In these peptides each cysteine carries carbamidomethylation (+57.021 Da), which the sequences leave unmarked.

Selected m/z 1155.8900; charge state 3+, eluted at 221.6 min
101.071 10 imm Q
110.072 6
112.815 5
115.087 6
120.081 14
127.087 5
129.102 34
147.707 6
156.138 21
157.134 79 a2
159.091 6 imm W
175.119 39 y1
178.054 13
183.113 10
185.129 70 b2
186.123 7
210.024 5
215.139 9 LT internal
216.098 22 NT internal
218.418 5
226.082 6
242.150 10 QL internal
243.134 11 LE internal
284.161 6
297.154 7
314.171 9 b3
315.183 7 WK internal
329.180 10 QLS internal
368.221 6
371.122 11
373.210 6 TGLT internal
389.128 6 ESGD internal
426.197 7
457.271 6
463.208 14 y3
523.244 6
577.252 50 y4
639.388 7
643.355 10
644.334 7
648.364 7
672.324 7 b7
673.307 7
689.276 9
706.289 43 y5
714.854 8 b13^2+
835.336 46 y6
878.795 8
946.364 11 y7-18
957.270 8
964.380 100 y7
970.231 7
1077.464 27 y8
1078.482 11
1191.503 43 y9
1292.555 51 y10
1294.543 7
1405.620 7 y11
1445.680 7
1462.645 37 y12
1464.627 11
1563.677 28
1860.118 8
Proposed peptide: ALESGDVNTVWKQLSSSVTGLTNIEEENCQR isolated at M+1
Confidence: 70%
Other possibilities: ALESGDVN[Deamidated]TVWKQLSSSVTGLTNIEEENCQR (prob. 10%); ALESGDVNTVWKQ[Deamidated]LSSSVTGLTNIEEENCQR (prob. 10%)
Measured neutral mass: 3464.648 Da (M+1 peak)

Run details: Organism(s): Homo sapiens. Experimental condition: material: peripheral blood mononuclear cells; treatment: inflammatory stimulation; extract: cytoplasmic protein fraction; method: Q Exactive, shotgun LC-MS/MS. The protease here was trypsin. Fragmentation used: HCD.